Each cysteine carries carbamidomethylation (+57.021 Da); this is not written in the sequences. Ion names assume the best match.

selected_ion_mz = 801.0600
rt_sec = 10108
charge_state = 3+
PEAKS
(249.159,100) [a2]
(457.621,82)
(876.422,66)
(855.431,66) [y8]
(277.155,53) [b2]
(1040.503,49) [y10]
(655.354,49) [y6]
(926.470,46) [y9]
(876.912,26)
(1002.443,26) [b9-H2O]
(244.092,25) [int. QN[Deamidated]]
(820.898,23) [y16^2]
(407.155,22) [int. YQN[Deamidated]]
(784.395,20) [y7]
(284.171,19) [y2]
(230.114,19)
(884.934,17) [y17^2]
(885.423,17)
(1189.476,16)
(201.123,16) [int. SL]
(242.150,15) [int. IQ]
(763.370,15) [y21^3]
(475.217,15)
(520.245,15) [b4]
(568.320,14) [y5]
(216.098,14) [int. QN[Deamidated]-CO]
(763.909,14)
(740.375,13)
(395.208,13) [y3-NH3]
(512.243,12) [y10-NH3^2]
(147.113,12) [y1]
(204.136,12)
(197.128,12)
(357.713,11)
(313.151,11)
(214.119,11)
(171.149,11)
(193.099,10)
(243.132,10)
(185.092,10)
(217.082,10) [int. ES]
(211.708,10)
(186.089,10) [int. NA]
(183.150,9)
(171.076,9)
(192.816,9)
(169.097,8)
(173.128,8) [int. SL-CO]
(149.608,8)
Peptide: IYQN[Deamidated]IQDGSLDLNAAESGVQHK (prob. 0.55); or IYQ[Deamidated]NIQDGSLDLNAAESGVQHK (prob. 0.40); or IYQNIQ[Deamidated]DGSLDLNAAESGVQHK (prob. 0.05)
Too few site-determining ions to place the modification firmly.
Protein match: Ras-related protein Rab-14 (RAB14, P61106); Organism: Homo sapiens

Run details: The biological source of the sample is Homo sapiens. Protease: trypsin. The fragments were produced by HCD.